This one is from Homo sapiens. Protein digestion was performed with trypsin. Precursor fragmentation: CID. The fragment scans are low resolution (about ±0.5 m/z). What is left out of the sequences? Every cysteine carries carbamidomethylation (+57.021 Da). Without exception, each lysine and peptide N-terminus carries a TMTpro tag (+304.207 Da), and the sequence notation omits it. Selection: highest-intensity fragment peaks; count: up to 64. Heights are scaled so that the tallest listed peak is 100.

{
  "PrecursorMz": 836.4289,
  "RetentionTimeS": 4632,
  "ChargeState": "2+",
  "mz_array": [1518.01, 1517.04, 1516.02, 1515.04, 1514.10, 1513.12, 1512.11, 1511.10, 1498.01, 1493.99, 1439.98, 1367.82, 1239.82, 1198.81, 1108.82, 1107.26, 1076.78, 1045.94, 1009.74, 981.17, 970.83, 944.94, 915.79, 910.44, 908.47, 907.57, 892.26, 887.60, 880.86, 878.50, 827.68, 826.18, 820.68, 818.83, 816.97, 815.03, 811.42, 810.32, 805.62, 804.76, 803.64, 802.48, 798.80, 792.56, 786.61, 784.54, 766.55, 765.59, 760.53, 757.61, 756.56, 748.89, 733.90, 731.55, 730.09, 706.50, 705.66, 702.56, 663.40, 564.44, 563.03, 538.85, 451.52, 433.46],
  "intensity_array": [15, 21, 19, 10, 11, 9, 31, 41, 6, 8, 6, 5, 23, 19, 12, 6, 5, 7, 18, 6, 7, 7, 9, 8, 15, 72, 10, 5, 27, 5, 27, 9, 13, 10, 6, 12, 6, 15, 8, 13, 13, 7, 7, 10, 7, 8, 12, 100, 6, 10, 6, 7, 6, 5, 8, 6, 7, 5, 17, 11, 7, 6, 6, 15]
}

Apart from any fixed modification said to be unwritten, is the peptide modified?
No reportable modification.

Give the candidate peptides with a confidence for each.
QMVEDYQWLR (prob. 99%)

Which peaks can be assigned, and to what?
765.59 [y5], 1009.74 [y7], 1108.82 [y8], 1239.82 [y9], 433.46 [b1], 564.44 [b2], 663.40 [b3], 792.56 [b4], 907.57 [b5], 1198.81 [b7], 1498.01 [b9], 1367.82 [b8-NH3], 827.68 [parent-H2O++], 766.55 [y5 M+1], 908.47 [b5 M+1]

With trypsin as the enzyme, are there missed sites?
Missed cleavages: none.

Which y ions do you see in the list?
y5, y7, y8 and y9.